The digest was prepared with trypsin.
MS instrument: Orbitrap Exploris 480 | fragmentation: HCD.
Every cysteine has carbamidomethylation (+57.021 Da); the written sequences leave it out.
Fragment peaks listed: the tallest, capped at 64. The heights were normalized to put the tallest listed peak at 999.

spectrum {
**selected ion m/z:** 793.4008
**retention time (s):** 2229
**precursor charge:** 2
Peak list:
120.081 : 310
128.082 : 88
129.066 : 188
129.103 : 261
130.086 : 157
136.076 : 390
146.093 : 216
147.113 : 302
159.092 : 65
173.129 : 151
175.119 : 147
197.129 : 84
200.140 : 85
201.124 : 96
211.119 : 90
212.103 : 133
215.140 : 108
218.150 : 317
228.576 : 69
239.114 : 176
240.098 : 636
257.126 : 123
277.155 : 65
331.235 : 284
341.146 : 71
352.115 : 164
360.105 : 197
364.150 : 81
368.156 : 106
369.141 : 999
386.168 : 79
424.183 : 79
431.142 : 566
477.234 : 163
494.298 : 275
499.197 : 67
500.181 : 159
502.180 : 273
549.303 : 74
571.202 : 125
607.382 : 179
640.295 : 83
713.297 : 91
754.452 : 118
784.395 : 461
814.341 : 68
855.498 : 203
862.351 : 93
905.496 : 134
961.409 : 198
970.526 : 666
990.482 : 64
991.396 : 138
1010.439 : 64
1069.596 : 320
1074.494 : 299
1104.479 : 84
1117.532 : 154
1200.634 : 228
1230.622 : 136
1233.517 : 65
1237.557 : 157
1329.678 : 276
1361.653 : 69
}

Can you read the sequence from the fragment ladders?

Precursor m/z 793.4008 at 2+ works out to 1584.787 Da neutral mass.

Reading the y ions from the C-terminus, with water plus a proton (19.018) as the start:
y1 147.113: +128.095 = K
y2 218.150: +71.037 = A
y3 331.235: +113.085 = L/I
y4 494.298: +163.063 = Y
y5 607.382: +113.084 = L/I
y6 754.452: +147.070 = F
y7 855.498: +101.046 = T
y8 970.526: +115.028 = D
y9 1069.596: +99.070 = V
y10 1200.634: +131.038 = M
y11 1329.678: +129.044 = E
Delta mass, final y ion to intact peptide (MH+): 256.12 = tentatively Q + Q

Stepping through the b ions from the N-terminus, beginning from a proton (1.007):
b2 257.126: +256.119 = tentatively Q + Q
b3 386.168: +129.042 = E

Sequence with mass gaps: <256.119>EMVDTFLYLAK. Each L may be isoleucine.

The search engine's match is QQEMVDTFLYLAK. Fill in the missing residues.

QQ accounts for the 256.119 gap (calc. 256.117).
Total: 1584.786 Da calculated, 1584.787 Da from the precursor.

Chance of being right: 0.99
What each peak is: 120.081: F immonium | 129.103: y1-H2O+ | 130.086: y1-NH3+ | 136.076: Y immonium | 147.113: y1+ | 200.140: y2-H2O+ | 201.124: y2-NH3+ | 218.150: y2+ | 239.114: b2-H2O+ | 240.098: b2-NH3+ | 257.126: b2+ | 277.155: int(LY) | 331.235: y3+ | 364.150: int(DTF) | 368.156: b3-H2O+ | 369.141: b3-NH3+ | 386.168: b3+ | 477.234: int(DTFL) | 494.298: y4+ | 499.197: b4-H2O+ | 500.181: b4-NH3+ | 607.382: y5+ | 713.297: b6-H2O+ | 754.452: y6+ | 784.395: precursor-H2O++ | 814.341: b7-H2O+ | 855.498: y7+ | 961.409: b8-H2O+ | 970.526: y8+ | 1069.596: y9+ | 1074.494: b9-H2O+ | 1200.634: y10+ | 1237.557: b10-H2O+ | 1329.678: y11+